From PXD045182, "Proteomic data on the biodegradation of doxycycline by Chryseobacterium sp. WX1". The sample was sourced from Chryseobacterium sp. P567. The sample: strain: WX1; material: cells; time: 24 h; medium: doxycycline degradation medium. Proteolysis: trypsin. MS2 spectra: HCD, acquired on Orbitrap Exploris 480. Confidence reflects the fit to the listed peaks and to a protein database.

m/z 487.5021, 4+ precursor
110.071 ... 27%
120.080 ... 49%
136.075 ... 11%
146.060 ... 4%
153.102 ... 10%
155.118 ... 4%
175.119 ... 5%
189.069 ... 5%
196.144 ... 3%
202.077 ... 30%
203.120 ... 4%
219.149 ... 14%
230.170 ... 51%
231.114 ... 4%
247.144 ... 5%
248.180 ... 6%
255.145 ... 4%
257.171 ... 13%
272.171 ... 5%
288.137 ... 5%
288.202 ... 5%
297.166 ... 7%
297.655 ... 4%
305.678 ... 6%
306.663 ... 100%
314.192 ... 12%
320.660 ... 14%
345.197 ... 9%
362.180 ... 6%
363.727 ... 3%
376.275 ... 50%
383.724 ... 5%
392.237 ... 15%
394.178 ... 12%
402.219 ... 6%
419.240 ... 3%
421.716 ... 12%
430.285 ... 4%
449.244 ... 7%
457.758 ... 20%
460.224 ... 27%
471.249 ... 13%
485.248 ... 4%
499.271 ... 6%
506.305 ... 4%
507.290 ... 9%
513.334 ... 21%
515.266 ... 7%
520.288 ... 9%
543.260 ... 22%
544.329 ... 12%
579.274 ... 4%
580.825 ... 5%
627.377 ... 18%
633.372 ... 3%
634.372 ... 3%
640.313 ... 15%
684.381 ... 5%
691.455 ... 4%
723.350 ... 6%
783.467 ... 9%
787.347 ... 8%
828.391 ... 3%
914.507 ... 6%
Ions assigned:
y1 +K(+229.16): 376.275
y2 +H: 513.334
y2^2: 257.171
y3 +N: 627.377
y3^2: 314.192
y4^2 +V: 363.727
y5 +G: 783.467
y5^2: 392.237
y6 +M: 914.507
y6^2: 457.758
y7^2 +V: 507.290
y8^2 +F: 580.825
b1 +(+229.16)-D: 345.197
b2 +D: 460.224
b3 +T(-18.01): 543.260
b4 +P: 640.313
b5 +M(+15.99): 787.347
y3-NH3^2: 305.678
y5-NH3^2: 383.724
y6-NH3^2: 449.244
b5-CH4SO: 723.350
a3: 515.266
int MG: 189.069
int VM-CO: 203.120
int FV-CO: 219.149
int VM: 231.114
int FV: 247.144
int VMG: 288.137
int M(+15.99)FV: 394.178
immonium H: 110.071
immonium F: 120.080
cleaved tag: 230.170
Top candidate: (+229.16)-DDT(-18.01)PM(+15.99)FVMGVNHK(+229.16) (0.90)
Theoretical neutral mass: 1945.9796 Da
Mass error: -0.1 ppm
Explained intensity: 60%
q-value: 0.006
Measured neutral mass: 1945.979 Da
Stretches of unproven order: none